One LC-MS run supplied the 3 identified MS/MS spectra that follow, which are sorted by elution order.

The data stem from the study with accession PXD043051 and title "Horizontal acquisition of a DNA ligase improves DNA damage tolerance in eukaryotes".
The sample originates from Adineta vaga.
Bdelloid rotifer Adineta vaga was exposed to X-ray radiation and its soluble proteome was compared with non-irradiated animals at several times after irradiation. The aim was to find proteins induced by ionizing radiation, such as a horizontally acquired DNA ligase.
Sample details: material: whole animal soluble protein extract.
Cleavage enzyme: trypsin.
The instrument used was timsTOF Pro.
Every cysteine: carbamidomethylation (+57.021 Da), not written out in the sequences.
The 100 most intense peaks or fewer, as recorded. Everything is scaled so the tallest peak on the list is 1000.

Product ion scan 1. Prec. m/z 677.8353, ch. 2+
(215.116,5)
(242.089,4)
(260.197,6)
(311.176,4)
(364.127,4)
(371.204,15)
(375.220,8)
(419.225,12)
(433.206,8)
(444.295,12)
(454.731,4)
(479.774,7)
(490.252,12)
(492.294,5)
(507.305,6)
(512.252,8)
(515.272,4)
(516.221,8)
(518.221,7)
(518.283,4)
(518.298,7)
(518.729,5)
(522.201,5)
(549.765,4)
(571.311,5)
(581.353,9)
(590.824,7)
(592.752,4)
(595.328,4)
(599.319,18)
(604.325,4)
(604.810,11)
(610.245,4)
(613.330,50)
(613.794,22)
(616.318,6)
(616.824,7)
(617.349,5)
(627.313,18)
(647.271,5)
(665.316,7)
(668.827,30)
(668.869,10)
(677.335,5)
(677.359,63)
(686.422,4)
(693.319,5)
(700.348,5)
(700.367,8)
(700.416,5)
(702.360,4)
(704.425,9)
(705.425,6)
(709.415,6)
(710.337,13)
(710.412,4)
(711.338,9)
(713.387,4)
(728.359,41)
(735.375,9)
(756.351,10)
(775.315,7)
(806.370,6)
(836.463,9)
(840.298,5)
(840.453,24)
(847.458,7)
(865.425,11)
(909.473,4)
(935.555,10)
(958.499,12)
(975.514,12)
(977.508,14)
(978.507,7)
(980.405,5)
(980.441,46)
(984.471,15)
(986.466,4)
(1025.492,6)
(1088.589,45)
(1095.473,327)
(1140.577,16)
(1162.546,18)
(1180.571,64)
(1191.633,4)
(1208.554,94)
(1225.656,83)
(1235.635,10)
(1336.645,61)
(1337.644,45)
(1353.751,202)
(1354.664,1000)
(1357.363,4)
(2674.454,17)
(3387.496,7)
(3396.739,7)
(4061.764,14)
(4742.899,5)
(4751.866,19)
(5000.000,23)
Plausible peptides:
1. RVDVEEHDDIK (confidence 0.99)
Explained peaks: 260.197 -> y2 | 375.220 -> y3 | 490.252 -> y4 | 627.313 -> y5 | 756.351 -> y6 | 984.471 -> y8 | 371.204 -> b3 | 599.319 -> b5 | 728.359 -> b6 | 865.425 -> b7 | 433.206 -> b7++ | 980.441 -> b8 | 1095.473 -> b9 | 1208.554 -> b10 | 1180.571 -> y10-H2O | 710.337 -> b6-H2O | 700.367 -> a6 | 668.827 -> prec-H2O++ | 1354.664 -> prec | 711.338 -> b6-H2O isotope

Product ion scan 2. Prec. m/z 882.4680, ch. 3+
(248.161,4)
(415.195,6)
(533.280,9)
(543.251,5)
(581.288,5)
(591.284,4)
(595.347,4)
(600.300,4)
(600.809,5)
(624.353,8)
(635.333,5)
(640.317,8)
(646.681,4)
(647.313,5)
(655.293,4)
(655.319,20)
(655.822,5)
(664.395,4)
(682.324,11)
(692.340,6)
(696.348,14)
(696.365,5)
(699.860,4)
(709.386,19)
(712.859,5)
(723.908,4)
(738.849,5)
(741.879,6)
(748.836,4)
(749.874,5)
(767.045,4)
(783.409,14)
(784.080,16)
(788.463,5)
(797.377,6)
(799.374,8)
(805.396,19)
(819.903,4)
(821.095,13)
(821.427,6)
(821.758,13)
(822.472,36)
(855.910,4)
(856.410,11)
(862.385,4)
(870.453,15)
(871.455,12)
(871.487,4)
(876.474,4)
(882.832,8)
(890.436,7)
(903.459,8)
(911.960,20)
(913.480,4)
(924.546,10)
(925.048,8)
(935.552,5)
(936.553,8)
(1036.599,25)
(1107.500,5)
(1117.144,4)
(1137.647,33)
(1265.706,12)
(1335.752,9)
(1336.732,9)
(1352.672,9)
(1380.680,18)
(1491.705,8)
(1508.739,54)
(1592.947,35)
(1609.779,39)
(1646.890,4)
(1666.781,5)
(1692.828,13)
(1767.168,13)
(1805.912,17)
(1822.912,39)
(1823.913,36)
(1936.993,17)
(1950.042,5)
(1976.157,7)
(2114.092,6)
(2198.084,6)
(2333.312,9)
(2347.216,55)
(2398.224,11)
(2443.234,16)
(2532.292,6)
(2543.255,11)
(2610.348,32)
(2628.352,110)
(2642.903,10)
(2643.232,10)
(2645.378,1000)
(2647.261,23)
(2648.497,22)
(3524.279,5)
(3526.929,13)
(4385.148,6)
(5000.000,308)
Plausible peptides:
1. LANPHYKPEMQAQTTLINFTVTK (confidence 0.90)
Explained peaks: 248.161 -> y2 | 595.347 -> y5 | 709.386 -> y6 | 822.472 -> y7 | 935.552 -> y8 | 1036.599 -> y9 | 1137.647 -> y10 | 1265.706 -> y11 | 1336.732 -> y12 | 1950.042 -> y17 | 2347.216 -> y20 | 821.095 -> y21+++ | 2532.292 -> y22 | 533.280 -> b5 | 696.348 -> b6 | 591.284 -> b10++ | 655.319 -> b11++ | 1380.680 -> b12 | 1508.739 -> b13 | 1609.779 -> b14 | 805.396 -> b14++ | 855.910 -> b15++ | 1936.993 -> b17 | 2198.084 -> b19 | 2398.224 -> b21 | 624.353 -> y11-H2O++ | 723.908 -> y13-H2O++ | 2443.234 -> y21-H2O | 682.324 -> b12-NH3++ | 1491.705 -> b13-NH3 | 1692.828 -> b15-H2O | 1805.912 -> b16-H2O | 903.459 -> b16-H2O++ | 1352.672 -> a12 | 876.474 -> prec-H2O+++ | 2645.378 -> prec | 655.822 -> b11++ isotope | 821.427 -> y21+++ isotope | 821.758 -> y21+++ 2nd isotope

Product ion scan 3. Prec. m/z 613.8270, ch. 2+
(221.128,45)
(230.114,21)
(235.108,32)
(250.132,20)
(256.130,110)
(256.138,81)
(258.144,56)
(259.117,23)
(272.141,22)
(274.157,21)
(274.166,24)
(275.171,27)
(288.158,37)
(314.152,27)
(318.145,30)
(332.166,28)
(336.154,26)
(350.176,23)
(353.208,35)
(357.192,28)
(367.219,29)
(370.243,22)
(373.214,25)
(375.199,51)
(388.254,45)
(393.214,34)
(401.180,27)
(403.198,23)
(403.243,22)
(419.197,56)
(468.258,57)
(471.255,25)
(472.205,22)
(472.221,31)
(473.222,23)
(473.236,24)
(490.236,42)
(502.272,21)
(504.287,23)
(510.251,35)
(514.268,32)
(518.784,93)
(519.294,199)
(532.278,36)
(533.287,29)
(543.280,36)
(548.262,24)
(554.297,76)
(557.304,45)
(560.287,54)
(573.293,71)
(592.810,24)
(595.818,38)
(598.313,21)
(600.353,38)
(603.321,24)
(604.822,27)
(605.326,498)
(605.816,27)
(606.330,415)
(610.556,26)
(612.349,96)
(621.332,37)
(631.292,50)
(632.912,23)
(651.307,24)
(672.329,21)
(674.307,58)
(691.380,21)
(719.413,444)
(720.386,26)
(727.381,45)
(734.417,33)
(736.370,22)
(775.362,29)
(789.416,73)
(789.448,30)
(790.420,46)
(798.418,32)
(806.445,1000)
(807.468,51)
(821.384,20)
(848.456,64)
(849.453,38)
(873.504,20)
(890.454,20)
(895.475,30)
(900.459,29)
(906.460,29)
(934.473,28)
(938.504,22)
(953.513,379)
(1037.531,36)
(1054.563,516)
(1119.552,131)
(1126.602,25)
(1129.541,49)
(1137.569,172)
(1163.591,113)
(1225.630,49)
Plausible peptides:
1. TATFSIAM(+15.99)LQK (confidence 0.99)
Explained peaks: 275.171 -> y2 | 388.254 -> y3 | 719.413 -> y6 | 806.445 -> y7 | 953.513 -> y8 | 1054.563 -> y9 | 258.144 -> y2-NH3 | 370.243 -> y3-H2O | 789.416 -> y7-NH3 | 468.258 -> y8-H2O++ | 1037.531 -> y9-NH3 | 518.784 -> y9-H2O++ | 554.297 -> y10-H2O++ | 256.130 -> b3-H2O | 403.198 -> b4-H2O | 821.384 -> b8-H2O | 934.473 -> b9-H2O | 604.822 -> prec-H2O++ | 235.108 -> internal FS | 318.145 -> internal TFS-H2O | 332.166 -> internal IAM(+15.99) | 336.154 -> internal TFS | 419.197 -> internal SIAM(+15.99) | 790.420 -> y7-NH3 isotope